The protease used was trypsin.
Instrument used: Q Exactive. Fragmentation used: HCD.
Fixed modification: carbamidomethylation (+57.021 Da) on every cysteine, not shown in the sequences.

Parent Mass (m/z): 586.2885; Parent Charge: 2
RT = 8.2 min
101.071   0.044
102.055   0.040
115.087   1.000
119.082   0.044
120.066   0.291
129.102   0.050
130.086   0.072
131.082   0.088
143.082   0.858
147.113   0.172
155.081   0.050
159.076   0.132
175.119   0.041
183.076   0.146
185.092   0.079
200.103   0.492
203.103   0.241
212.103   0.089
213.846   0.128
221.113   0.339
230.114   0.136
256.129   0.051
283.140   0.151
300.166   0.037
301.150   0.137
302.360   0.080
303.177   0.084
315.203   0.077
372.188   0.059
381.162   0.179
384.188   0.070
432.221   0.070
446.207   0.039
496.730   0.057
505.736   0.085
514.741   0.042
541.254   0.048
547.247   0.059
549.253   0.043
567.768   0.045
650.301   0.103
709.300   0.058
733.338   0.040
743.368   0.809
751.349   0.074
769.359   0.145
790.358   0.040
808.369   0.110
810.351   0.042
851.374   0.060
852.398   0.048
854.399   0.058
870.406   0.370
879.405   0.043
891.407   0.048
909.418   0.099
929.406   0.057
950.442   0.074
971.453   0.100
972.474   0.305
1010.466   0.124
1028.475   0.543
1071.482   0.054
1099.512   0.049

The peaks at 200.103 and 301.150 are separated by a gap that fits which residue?
The step is 101.047; threonine (T) has residue mass 101.048 and matches it.

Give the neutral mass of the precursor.
That works out to 1170.562 Da: (m/z − 1.00728) × 2.

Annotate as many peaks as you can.
101.071: immonium Q | 102.055: immonium E | 175.119: y1 | 183.076: b2-NH3 | 200.103: b2 | 283.140: b3-H2O | 301.150: b3 | 303.177: y2 | 372.188: y6++ | 432.221: y3 | 547.247: y4 | 743.368: y6 | 854.399: y7-NH3 | 972.474: y8

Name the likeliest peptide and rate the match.
AQTQPVDEQR
Estimated probability: 99%
Other contenders: n/a

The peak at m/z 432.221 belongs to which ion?
Peak m/z 432.221 -> y3: the last 3 residues (EQR), charge 1+.

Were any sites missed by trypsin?
Zero missed sites.

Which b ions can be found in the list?
b2 and b3.

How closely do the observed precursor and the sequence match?
A theoretical m/z of 586.2887 puts the error at -0.4 ppm.